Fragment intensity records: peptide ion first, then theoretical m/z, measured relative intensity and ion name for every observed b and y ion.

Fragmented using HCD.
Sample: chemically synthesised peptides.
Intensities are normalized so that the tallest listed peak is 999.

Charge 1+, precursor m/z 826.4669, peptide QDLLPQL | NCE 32
[244.093, 230] = b2+ / [260.160, 100] = y2+ / [357.177, 460] = b3+ /
[357.213, 999] = y3+ / [470.261, 40] = b4+ / [470.297, 40] = y4+